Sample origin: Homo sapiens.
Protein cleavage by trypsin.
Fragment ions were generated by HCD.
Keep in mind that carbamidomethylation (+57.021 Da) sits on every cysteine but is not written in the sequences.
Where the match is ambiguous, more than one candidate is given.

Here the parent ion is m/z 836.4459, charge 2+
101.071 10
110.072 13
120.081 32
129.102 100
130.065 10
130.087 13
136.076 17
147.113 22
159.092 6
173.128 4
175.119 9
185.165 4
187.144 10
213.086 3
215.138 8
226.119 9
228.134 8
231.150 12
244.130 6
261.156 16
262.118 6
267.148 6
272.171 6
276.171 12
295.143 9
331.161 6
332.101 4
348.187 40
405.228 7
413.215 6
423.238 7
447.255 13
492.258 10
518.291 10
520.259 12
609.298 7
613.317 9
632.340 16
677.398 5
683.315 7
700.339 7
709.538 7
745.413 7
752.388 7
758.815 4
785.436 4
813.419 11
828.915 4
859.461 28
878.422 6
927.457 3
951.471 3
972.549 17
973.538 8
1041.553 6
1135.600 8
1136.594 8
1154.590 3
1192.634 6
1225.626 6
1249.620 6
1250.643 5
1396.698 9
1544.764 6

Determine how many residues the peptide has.
Residues: 14.

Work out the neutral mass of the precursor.
Using (m/z − 1.00728) × 2, the mass is 1670.877 Da.

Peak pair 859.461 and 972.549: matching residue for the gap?
A residue mass of 113.084, that of leucine or isoleucine (L/I), matches the observed gap of 113.088.

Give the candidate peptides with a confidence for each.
{"KFFNYINLNAVSNK": "confident"}

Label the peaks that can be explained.
m/z 147.113: y1
m/z 261.156: y2
m/z 348.187: y3
m/z 447.255: y4
m/z 518.291: y5
m/z 632.340: y6
m/z 745.413: y7
m/z 859.461: y8
m/z 972.549: y9
m/z 1135.600: y10
m/z 1396.698: y12
m/z 276.171: b2
m/z 423.238: b3
m/z 700.339: b5
m/z 813.419: b6
m/z 927.457: b7
m/z 1154.590: b9
m/z 1225.626: b10
m/z 613.317: b10++
m/z 129.102: y1-H2O
m/z 130.087: y1-NH3
m/z 244.130: y2-NH3
m/z 331.161: y3-NH3
m/z 405.228: b3-H2O
m/z 520.259: b4-NH3
m/z 683.315: b5-NH3
m/z 1136.594: b9-H2O
m/z 785.436: a6
m/z 228.134: int IN
m/z 262.118: int FN
m/z 267.148: int FF-CO
m/z 295.143: int FF
m/z 413.215: int NLNA
m/z 120.081: imm F
m/z 136.076: imm Y

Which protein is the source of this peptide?
Calicin (CCIN, Q13939), residues 218 to 231.

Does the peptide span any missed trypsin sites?
1 (after K1).

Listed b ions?
b2, b3, b5, b6, b7, b9 and b10.